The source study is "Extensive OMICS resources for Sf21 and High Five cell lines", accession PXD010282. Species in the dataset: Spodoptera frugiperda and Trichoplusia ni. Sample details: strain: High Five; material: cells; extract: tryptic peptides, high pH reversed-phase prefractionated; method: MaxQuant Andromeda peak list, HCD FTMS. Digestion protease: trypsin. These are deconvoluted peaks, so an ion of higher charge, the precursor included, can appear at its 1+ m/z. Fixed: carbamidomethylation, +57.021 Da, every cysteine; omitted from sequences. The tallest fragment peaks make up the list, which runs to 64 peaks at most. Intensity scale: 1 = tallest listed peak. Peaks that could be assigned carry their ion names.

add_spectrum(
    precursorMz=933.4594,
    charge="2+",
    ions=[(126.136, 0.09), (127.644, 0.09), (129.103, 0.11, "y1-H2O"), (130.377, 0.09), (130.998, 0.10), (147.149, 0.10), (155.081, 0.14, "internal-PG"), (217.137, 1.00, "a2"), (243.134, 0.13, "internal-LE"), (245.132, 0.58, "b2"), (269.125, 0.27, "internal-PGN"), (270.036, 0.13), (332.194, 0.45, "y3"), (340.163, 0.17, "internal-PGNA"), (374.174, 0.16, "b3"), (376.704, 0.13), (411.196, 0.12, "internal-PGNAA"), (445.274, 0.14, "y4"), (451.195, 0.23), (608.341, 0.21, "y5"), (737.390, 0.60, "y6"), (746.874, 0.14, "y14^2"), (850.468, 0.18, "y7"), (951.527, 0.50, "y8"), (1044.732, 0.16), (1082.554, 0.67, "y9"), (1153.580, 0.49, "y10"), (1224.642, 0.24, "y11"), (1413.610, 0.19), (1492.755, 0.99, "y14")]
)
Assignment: MLEPGNAAMTIEYLGQK
Reliability: very high
PTMs: none
Precursor error: -1.1 ppm
Intensity explained: 85%
Backbone bonds with an ion: 11 of 16
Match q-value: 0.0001
From protein: MPN domain-containing protein CG4751 (LOC113493501, A0A7E5VG80)
Protein positions: 98-114
Species: Trichoplusia ni
Order not fixed by the main ion series: M1-L2, P4-N6, G15-K17